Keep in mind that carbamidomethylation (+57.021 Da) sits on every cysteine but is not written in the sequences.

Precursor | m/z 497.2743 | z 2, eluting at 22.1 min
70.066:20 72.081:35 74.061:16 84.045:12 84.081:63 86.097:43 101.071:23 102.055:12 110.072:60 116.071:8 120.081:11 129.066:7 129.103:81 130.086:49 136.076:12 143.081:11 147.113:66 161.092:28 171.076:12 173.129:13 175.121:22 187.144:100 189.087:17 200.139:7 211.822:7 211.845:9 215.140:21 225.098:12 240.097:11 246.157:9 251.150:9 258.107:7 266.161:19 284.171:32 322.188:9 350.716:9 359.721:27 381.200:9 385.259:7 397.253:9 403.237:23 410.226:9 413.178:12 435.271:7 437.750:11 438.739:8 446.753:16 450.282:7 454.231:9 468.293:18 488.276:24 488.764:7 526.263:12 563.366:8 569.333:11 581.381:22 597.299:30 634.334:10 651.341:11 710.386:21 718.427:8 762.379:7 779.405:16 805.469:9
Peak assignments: y1 = 147.113, y2 = 284.171, y3 = 397.253, y4 = 468.293, y5 = 581.381, y6(2+) = 359.721, y7 = 805.469, y7(2+) = 403.237, y8(2+) = 446.753, b2 = 189.087, b4 = 413.178, b5 = 526.263, b6 = 597.299, b7 = 710.386, y1-H2O = 129.103, y1-NH3 = 130.086, y2-H2O = 266.161, y4-H2O = 450.282, y8-H2O(2+) = 437.750, b2-H2O = 171.076, b3-H2O = 258.107, a1 = 74.061, a2 = 161.092, parent-H2O(2+) = 488.276, parent-NH3(2+) = 488.764, internal SH = 225.098, internal HL = 251.150, internal HLA = 322.188, internal HLAI = 435.271, imm K-NH3 = 84.081, imm L/I = 86.097, imm H = 110.072
What it could be: {"TSSHLAIHK": "99%"}
PTMs: none
Molecular formula: C43H72N14O13
Mass error: -6.3 ppm
Share of listed intensity explained: 62%
Bond coverage: 8 of 8
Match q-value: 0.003
Neutral mass: 992.534 Da

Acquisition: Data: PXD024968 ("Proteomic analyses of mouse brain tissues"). The sample was prepared from Mus musculus. Digestion enzyme: trypsin. Acquisition: HCD on Q Exactive HF.